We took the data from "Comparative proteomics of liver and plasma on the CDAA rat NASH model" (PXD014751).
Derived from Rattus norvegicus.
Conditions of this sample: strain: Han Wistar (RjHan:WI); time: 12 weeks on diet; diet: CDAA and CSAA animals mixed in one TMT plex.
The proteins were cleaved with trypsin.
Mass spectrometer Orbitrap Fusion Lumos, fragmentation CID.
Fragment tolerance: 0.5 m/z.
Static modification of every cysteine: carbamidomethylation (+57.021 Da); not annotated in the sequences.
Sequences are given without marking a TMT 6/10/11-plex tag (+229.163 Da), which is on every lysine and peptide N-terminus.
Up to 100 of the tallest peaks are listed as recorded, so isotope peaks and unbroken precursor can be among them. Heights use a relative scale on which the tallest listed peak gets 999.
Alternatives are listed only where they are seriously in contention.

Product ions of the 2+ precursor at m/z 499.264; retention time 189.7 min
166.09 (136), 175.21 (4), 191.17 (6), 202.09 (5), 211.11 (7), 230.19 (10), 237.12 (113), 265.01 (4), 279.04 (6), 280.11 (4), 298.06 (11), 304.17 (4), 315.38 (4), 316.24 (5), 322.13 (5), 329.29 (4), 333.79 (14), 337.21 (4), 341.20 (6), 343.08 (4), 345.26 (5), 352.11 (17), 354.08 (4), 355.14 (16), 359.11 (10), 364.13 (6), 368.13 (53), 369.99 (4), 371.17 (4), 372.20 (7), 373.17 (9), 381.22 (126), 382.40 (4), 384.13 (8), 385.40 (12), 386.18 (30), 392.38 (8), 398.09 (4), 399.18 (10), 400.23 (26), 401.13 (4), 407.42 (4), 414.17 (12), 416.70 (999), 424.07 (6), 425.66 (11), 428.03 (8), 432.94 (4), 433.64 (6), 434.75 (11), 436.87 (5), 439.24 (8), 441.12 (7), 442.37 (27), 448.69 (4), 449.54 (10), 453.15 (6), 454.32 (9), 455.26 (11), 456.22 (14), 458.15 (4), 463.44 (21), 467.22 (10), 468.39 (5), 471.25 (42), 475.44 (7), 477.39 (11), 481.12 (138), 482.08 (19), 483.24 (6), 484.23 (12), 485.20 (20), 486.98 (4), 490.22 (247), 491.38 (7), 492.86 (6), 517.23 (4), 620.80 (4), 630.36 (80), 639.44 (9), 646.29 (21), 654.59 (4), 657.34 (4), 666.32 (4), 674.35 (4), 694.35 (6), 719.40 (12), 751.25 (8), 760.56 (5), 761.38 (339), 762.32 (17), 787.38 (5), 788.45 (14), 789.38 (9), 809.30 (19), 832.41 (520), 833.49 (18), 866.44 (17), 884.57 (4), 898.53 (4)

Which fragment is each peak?
166.09,y1
237.12,y2
368.13,y3
481.12,y4
630.36,b4
761.38,b5
832.41,b6
442.37,b2-H2O
490.22,prec-H2O++
482.08,y4 isotope
762.32,b5 isotope
833.49,b6 isotope

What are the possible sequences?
{"ETGLMAF": "99%"}

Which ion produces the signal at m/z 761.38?
m/z 761.38, ion b5, the first 5 residues (ETGLM), charge 1+.

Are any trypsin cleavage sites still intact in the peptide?
No site was missed.